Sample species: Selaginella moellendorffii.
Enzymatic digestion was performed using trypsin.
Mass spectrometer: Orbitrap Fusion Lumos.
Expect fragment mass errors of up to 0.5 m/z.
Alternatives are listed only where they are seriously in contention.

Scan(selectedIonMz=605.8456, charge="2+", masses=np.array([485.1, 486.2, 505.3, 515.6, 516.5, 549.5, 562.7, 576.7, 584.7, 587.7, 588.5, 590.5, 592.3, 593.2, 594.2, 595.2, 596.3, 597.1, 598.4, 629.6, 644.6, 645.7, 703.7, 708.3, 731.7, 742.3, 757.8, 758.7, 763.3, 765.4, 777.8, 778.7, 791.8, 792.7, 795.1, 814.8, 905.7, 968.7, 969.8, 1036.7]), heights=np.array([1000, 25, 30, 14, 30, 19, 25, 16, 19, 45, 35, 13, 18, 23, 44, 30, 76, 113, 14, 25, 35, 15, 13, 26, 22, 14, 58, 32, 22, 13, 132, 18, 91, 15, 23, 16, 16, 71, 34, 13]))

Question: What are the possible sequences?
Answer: ELPGGLENLIR (98%)

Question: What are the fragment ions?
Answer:
  485.1 y9++
  597.1 prec-H2O++
  968.7 y9
  757.8 y6
  644.6 y5
  969.8 y9 isotope
  758.7 y6 isotope
  645.7 y5 isotope

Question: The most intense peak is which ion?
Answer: The ion y9++ accounts for m/z 485.1: the last 9 residues (PGGLENLIR), charge 2+.

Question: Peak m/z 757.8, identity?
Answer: The annotation at m/z 757.8 is y6, which stands for the last 6 residues (LENLIR), charge 1+.